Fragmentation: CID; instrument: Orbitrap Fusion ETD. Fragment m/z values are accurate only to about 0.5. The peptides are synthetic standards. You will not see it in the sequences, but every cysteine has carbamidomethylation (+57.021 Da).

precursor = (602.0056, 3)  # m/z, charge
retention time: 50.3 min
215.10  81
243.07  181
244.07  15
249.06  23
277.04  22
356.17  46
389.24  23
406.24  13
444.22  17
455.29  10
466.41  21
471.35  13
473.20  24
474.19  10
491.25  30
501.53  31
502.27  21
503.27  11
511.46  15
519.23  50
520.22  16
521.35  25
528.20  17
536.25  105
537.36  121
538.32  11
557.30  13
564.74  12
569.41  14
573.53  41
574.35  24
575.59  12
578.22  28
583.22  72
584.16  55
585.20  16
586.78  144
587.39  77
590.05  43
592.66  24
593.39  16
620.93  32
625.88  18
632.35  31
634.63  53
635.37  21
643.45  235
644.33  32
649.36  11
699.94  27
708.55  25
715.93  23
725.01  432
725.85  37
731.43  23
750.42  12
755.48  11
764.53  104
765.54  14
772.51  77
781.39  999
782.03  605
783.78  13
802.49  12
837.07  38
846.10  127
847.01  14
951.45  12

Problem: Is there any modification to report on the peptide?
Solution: No modifications to list.

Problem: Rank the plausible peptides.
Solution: LELYIVADHTLFLTR
Confidence: 0.99

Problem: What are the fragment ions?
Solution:
- 215.10: a2+
- 243.07: b2+
- 356.17: b3+
- 389.24: y3+
- 536.25: y4+
- 537.36: y9++
- 586.78: y10++
- 643.45: y11++
- 708.55: b12++
- 725.01: y12++
- 731.43: b6+
- 781.39: y13++
- 846.10: y14++

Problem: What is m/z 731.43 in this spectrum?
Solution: Peak m/z 731.43 -> b6+: the first 6 residues (LELYIV), charge 1+.